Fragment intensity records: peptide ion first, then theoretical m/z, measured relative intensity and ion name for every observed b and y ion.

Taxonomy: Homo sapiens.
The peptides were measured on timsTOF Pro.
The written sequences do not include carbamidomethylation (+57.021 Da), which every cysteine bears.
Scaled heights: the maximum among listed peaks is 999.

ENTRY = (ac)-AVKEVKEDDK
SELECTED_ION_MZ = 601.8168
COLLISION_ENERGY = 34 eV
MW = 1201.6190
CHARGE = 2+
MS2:
341.218 (999) b3
470.261 (787) b4
506.209 (474) y4
569.329 (928) b5
634.304 (928) y5
733.373 (767) y6
862.415 (605) y7
941.494 (636) b8
1089.579 (484) y9
//

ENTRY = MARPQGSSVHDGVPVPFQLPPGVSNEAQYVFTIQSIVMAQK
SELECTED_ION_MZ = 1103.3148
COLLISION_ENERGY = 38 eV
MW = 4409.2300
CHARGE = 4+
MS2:
346.208 (71) y3
477.249 (472) y4
576.317 (181) y5
661.817 (606) b13²⁺
689.401 (401) y6
759.878 (551) b15²⁺
776.433 (268) y7
904.492 (275) y8
928.485 (999) y16²⁺
945.968 (291) b18²⁺
1002.510 (268) b19²⁺
1017.576 (417) y9
1099.562 (621) b21²⁺
1118.624 (448) y10
1177.607 (448) b23²⁺
1204.120 (181) y22²⁺
1265.692 (385) y11
//

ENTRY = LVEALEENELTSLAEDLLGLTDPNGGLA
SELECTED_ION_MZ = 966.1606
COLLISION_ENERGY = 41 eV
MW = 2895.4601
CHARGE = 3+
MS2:
526.324 (816) b5
655.366 (999) b6
1027.542 (563) y11
1140.578 (788) b10
1241.626 (802) b11
1328.658 (675) b12
//

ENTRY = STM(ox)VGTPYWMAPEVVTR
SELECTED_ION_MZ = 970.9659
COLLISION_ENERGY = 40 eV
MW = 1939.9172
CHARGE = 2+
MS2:
336.122 (550) b3
375.235 (337) y3
492.212 (999) b5
593.260 (283) b6
603.346 (593) y5
700.399 (646) y6
771.436 (139) y7
853.376 (550) b8
902.476 (427) y8
1348.672 (272) y11
1605.809 (187) y14
//

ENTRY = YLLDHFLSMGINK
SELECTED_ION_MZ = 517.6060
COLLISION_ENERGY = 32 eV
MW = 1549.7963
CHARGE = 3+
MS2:
261.156 (438) y2
431.261 (847) y4
581.290 (999) y10²⁺
642.325 (504) b5
649.334 (523) y6
694.374 (295) y12²⁺
762.418 (342) y7
789.393 (238) b6
909.486 (571) y8
//

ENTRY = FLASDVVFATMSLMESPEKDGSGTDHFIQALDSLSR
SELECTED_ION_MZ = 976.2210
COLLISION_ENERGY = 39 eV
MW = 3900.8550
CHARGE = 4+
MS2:
261.160 (860) b2
332.197 (841) b3
419.229 (781) b4
633.324 (999) b6
732.393 (663) b7
852.421 (603) y16²⁺
879.461 (346) b8
1002.558 (198) y9
//

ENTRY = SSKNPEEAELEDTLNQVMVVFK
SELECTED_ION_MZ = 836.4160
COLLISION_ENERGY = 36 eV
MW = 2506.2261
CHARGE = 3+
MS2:
294.181 (651) y2
303.166 (497) b3
393.250 (328) y3
417.209 (415) b4
422.196 (707) b8²⁺
492.318 (512) y4
539.310 (410) y9²⁺
543.259 (369) b10²⁺
589.834 (46) y10²⁺
607.780 (630) b11²⁺
623.359 (569) y5
665.294 (389) b12²⁺
711.869 (804) y12²⁺
715.818 (999) b13²⁺
722.427 (277) y6
768.411 (440) y13²⁺
772.347 (72) b7
772.360 (446) b14²⁺
829.381 (599) b15²⁺
843.384 (261) b8
850.486 (507) y7
893.411 (763) b16²⁺
942.945 (666) b17²⁺
964.528 (287) y8
972.427 (230) b9
1008.465 (599) b18²⁺
1057.999 (651) b19²⁺
1077.613 (394) y9
1178.660 (261) y10
1293.687 (225) y11
//

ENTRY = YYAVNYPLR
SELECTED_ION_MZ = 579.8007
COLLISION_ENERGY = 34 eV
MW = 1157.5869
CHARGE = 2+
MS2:
327.134 (222) b2
385.256 (801) y3
398.171 (476) b3
548.319 (611) y4
662.362 (919) y5
761.430 (436) y6
832.468 (999) y7
995.531 (325) y8
//

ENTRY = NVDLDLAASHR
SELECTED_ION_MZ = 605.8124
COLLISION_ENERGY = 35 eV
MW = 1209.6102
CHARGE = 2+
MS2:
329.146 (513) b3
470.247 (716) y4
541.284 (999) y5
557.257 (566) b5
654.368 (345) y6
769.395 (690) y7
882.479 (734) y8
997.506 (451) y9
//

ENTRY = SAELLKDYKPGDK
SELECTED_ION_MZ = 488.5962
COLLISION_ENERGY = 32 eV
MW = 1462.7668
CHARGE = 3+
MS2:
319.161 (503) y3
401.203 (564) b4
416.214 (720) y4
475.751 (999) y8²⁺
532.293 (802) y9²⁺
653.356 (380) y11²⁺
822.399 (564) y7
950.494 (306) y8
//

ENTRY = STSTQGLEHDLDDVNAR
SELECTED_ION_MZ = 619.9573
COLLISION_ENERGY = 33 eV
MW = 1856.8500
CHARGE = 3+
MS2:
360.199 (422) y3
459.267 (241) y4
527.749 (281) y9²⁺
574.294 (340) y5
592.271 (422) y10²⁺
677.323 (436) y12²⁺
689.321 (486) y6
741.353 (568) y13²⁺
802.405 (504) y7
835.392 (999) y15²⁺
917.432 (354) y8
1054.491 (304) y9
//

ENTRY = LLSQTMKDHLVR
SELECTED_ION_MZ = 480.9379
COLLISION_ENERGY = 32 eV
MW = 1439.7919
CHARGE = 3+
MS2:
387.271 (287) y3
524.330 (999) y4
564.303 (131) y9²⁺
607.819 (248) y10²⁺
639.357 (243) y5
767.452 (170) y6
898.493 (416) y7
999.540 (167) y8
1127.599 (215) y9
//